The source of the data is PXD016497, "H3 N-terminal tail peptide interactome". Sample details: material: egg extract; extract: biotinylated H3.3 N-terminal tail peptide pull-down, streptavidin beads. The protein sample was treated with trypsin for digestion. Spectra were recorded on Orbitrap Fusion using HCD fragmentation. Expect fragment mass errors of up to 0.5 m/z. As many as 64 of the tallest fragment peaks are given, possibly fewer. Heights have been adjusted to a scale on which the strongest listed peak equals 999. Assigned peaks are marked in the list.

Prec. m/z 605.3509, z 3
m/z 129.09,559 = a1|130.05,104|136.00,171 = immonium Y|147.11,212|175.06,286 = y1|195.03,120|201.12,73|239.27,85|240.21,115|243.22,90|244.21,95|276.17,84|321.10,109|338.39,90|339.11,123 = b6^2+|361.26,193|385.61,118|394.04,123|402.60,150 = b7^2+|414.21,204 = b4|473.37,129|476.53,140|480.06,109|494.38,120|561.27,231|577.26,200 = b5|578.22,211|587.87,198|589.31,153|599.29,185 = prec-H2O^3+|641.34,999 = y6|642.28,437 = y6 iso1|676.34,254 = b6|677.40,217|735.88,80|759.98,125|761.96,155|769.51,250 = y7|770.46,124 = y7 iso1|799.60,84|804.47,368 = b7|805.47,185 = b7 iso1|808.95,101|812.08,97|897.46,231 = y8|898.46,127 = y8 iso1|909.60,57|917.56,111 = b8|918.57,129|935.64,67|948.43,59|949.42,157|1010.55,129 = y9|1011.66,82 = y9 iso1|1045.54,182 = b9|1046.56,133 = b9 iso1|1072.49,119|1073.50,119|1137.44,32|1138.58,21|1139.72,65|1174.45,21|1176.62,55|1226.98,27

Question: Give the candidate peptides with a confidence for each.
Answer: RASVYVQLQKPNAAIR
Probability: 99%
Could also be: n/a

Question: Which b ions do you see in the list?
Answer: b4, b5, b6, b7, b8 and b9.

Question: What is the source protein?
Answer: MGC79131 protein (st13.L, Q6AZU4), residues 152 to 167; it is shared, with other genes numbering 1.

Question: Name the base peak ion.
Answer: The peak at m/z 641.34 is assigned to y6, which represents the last 6 residues (PNAAIR), charge 1+.

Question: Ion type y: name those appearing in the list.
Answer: y1, y6, y7, y8 and y9.